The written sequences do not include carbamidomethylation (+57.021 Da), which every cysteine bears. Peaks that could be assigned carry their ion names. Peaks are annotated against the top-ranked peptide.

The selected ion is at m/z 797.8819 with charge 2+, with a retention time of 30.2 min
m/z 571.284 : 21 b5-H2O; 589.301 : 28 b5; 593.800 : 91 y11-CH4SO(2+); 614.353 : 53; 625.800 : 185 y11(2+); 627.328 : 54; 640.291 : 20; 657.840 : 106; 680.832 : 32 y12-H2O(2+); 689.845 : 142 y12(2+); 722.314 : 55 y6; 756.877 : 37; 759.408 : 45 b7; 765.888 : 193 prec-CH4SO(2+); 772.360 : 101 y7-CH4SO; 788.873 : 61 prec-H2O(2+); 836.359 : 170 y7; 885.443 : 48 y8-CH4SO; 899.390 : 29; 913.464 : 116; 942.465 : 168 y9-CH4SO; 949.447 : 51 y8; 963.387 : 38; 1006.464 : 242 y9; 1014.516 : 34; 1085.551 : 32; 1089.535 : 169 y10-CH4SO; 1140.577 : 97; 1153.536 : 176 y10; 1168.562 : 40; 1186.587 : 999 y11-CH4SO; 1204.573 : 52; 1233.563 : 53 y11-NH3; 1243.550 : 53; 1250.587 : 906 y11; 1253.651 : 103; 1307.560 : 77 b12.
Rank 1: TDKPFGINGS[Formyl]M[Oxidation]DLR [85%]; none of these [15%]
Theoretical neutral mass: 1593.7457 Da
Cleavages seen: 8 of 13
Neutral mass: 1593.749 Da
Order not fixed by the main ion series: T1-D2, G9-D12, L13-R14

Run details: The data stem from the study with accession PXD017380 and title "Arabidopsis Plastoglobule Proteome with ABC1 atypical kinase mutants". organism=Arabidopsis thaliana. Sample conditions: strain: Col-0; time: 2.5 weeks growth; medium: soil, 16 hour photoperiod. The digest was prepared with trypsin. MS/MS acquired on Q Exactive.